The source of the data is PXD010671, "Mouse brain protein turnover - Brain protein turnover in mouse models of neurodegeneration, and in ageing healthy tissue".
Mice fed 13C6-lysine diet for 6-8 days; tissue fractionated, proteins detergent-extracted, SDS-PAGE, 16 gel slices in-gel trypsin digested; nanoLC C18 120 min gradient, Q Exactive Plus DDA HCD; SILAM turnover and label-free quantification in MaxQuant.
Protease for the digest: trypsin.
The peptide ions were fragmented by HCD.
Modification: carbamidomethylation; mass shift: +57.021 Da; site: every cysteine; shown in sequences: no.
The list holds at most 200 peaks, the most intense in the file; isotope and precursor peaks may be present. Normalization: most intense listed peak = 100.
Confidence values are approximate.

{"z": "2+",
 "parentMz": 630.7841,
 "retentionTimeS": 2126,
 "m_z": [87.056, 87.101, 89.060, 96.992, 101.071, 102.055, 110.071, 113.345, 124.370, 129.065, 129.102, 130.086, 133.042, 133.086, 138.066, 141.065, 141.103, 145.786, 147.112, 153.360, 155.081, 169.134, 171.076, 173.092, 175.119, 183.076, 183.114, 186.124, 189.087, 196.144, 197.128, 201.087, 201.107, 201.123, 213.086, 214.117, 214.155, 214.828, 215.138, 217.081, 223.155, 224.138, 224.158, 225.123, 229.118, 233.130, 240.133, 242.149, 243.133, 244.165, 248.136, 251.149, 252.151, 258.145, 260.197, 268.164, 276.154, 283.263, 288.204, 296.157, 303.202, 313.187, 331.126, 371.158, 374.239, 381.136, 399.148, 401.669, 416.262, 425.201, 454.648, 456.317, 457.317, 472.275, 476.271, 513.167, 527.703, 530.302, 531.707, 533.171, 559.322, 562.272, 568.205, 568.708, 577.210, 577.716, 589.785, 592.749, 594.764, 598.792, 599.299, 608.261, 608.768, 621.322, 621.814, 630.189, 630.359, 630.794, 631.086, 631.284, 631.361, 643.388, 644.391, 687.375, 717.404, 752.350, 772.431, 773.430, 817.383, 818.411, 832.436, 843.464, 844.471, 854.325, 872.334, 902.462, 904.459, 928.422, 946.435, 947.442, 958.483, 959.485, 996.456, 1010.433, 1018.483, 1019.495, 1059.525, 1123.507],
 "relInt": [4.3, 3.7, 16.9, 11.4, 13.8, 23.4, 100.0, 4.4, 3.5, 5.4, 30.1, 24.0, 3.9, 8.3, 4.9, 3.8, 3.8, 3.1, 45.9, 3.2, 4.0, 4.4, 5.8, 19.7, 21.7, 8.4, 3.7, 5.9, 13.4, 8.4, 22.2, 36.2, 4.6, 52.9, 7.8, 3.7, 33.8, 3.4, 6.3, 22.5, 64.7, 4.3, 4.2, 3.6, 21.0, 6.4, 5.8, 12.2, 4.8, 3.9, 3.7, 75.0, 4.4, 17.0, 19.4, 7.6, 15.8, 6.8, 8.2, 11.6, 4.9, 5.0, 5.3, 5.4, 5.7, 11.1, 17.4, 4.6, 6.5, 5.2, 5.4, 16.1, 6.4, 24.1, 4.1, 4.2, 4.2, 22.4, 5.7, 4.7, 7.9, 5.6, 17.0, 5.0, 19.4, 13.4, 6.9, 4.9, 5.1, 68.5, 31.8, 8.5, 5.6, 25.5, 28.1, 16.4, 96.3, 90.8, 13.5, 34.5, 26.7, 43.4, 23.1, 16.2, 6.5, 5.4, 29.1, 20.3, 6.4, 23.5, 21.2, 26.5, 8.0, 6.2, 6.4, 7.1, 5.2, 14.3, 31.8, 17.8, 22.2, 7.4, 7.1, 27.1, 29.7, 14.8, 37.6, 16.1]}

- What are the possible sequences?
  HLEEEM[Oxidation]SLEK [0.90]

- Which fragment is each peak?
  - 102.055: Imm-E
- 110.071: Imm-H
- 129.102: y1-H2O
- 130.086: y1-NH3
- 147.112: y1
- 223.155: a2
- 224.158: a2 isotope
- 251.149: b2
- 252.151: b2 isotope
- 258.145: y2-H2O
- 276.154: y2
- 476.271: y4
- 598.792: p-CH4SO++
- 599.299: p-CH4SO++ isotope
- 630.794: p++
- 752.350: y6
- 854.325: b7-H2O
- 946.435: y8-CH4SO
- 947.442: y8-CH4SO isotope
- 1010.433: y8
- 1123.507: y9